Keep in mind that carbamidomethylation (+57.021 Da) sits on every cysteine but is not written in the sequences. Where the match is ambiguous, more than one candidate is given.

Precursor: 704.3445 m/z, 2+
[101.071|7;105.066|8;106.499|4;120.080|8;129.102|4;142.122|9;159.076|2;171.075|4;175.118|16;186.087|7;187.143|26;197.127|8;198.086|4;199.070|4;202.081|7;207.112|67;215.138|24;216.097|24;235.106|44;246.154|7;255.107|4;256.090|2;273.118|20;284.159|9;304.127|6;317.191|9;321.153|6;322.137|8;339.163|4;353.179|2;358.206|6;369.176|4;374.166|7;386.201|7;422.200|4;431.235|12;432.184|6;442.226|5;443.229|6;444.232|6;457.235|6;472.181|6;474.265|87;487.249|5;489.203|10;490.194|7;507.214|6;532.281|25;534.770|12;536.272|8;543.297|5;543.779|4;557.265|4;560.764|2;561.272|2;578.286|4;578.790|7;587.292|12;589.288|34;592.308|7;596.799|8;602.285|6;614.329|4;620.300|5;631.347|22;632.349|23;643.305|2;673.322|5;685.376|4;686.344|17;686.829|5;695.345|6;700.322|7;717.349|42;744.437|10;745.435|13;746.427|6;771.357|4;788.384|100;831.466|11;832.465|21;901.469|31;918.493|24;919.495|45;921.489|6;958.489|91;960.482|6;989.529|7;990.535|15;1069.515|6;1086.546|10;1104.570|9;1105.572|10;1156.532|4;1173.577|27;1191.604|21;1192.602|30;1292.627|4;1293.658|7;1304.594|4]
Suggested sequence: SFSQGLAQDPTTR [99%]
Molecular formula: C59H94N18O22 | Monoisotopic mass: 1406.6790 Da | Precursor mass error: -3.2 ppm | Matched intensity: 56% | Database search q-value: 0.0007 | Observed mass: 1406.674 Da | Specificity: one end was not made by the enzyme | Residues whose order the peaks leave open: S1-F2, P10-T12
Peaks accounted for:
101.071,Q immonium
120.080,F immonium
175.118,y(1)
186.087,QG internal
198.086,SQ-H2O internal
207.112,a(2)
216.097,SQ internal
235.106,b(2)
255.107,SQG-H2O internal
273.118,SQG internal
304.127,b(3)-H2O
322.137,b(3)
386.201,SQGL internal
432.184,b(4)-H2O
457.235,y(4)-NH3
474.265,y(4)
489.203,b(5)-H2O
490.194,b(5)-NH3
507.214,b(5)
534.770,y(10)-H2O(2+)
543.779,y(10)(2+)
578.286,y(11)-H2O(2+)
587.292,y(11)(2+)
589.288,y(5)
592.308,a(6)
602.285,b(6)-H2O
620.300,b(6)
673.322,b(7)-H2O
700.322,y(6)-NH3
717.349,y(6)
771.357,y(7)-NH3
788.384,y(7)
901.469,y(8)
958.489,y(9)
1069.515,y(10)-NH3
1086.546,y(10)
1173.577,y(11)

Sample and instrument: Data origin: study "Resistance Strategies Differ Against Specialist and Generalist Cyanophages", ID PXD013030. Sample details: organism: Synechococcus; treatment: cyanophage infection. Digestion protease: trypsin. These are HCD spectra acquired on Q Exactive.